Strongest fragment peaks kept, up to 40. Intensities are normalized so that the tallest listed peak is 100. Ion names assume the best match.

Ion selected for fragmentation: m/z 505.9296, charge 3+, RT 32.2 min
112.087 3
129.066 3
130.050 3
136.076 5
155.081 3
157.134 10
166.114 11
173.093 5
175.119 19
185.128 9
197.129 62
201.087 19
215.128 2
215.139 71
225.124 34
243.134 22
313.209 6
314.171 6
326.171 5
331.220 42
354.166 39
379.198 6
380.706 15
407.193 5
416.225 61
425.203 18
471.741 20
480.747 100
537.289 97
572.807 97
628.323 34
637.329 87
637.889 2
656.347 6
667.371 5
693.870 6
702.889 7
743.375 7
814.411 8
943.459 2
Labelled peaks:
m/z 175.119: y1 +R
m/z 331.220: y2 +R
m/z 166.114: y2++
m/z 380.706: y7++
m/z 416.225: y8++ +A
m/z 480.747: y9++ +E
m/z 537.289: y10++ +L
m/z 572.807: y11++ +A
m/z 637.329: y12++ +E
m/z 693.870: y13++ +L
m/z 243.134: b2 +EL
m/z 313.209: y2-H2O
m/z 656.347: y6-NH3
m/z 743.375: y7-NH3
m/z 814.411: y8-NH3
m/z 943.459: y9-NH3
m/z 471.741: y9-H2O++
m/z 628.323: y12-H2O++
m/z 225.124: b2-H2O
m/z 354.166: b3-H2O
m/z 425.203: b4-H2O
m/z 215.139: a2
m/z 157.134: internal AL-CO
m/z 173.093: internal EA-CO
m/z 185.128: internal AL
m/z 201.087: internal EA
m/z 314.171: internal LEA
m/z 112.087: imm(R-NH3)
Plausible peptides:
1. ELEALEASGGIDRR 99%
PTMs: none; Formula: C62H106N20O24; Mass error: -1.3 ppm; Explained intensity: 89%; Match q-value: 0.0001; Precursor neutral mass: 1514.767 Da; Order not fixed by the main ion series: S8-D12

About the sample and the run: Species: Synechocystis sp. PCC 6803 substr. GT-I. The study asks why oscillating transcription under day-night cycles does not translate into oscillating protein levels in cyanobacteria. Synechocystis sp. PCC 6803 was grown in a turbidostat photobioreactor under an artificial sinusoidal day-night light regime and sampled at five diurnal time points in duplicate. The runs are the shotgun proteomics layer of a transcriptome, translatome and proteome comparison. Recorded for this sample: strain: PCC 6803 substrain GT-I; material: cells; medium: BG-11; setting: turbidostat photobioreactor, artificial day-night light regime, 7% CO2. Proteins were cut into peptides with trypsin. Fragmentation by HCD; spectra measured on Q Exactive HF.